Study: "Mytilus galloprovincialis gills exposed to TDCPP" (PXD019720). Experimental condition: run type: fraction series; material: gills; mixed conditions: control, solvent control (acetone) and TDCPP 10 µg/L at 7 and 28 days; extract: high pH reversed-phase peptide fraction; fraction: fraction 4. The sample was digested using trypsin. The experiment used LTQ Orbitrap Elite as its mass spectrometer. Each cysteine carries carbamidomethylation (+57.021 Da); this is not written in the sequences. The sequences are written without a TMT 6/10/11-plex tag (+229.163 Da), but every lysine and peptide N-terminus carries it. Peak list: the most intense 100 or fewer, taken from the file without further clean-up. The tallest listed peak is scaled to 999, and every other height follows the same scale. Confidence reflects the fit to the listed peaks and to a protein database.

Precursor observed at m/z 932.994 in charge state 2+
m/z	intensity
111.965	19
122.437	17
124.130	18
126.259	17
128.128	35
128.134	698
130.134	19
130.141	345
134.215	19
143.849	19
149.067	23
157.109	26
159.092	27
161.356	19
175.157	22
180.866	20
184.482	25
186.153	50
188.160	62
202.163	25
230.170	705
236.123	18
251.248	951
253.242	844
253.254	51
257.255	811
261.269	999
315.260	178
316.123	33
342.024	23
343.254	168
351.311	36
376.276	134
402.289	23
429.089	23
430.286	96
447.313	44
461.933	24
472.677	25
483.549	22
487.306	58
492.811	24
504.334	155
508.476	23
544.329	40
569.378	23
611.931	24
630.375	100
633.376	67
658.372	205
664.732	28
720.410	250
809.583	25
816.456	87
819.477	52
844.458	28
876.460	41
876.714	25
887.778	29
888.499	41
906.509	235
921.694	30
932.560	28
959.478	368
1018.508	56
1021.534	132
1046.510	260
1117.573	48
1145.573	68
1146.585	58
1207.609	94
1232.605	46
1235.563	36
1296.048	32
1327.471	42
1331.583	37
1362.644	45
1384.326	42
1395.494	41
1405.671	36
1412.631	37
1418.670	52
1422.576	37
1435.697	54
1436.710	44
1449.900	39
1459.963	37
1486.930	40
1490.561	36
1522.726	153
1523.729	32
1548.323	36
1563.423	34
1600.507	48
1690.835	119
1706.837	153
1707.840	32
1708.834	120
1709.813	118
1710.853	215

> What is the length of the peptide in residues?
Length: 14 residues.

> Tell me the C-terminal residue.
K (lysine).

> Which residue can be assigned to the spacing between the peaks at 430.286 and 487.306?
The gap is 57.020, which matches glycine (G), residue mass 57.021.

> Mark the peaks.
| m/z | ion |
|---|---|
| 376.276 | y1 |
| 447.313 | y2 |
| 504.334 | y3 |
| 633.376 | y4 |
| 720.410 | y5 |
| 819.477 | y6 |
| 906.509 | y7 |
| 1021.534 | y8 |
| 1207.609 | y9 |
| 1435.697 | y12 |
| 1522.726 | y13 |
| 343.254 | b1 |
| 430.286 | b2 |
| 487.306 | b3 |
| 544.329 | b4 |
| 658.372 | b5 |
| 844.458 | b6 |
| 959.478 | b7 |
| 1046.510 | b8 |
| 1145.573 | b9 |
| 1232.605 | b10 |
| 1418.670 | b12 |
| 888.499 | y7-H2O |
| 315.260 | a1 |
| 402.289 | a2 |
| 630.375 | a5 |
| 816.456 | a6 |
| 1018.508 | a8 |
| 316.123 | SGGN internal |
| 159.092 | immonium W |
| 230.170 | intact tag |
| 128.128 | tag reporter |
| 128.134 | tag reporter |
| 130.134 | tag reporter |
| 130.141 | tag reporter |
| 1146.585 | b9 isotope |
| 1436.710 | y12 isotope |
| 1523.729 | y13 isotope |

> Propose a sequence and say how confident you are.
ISGGNWDSVSEGAK
Est. probability: 99%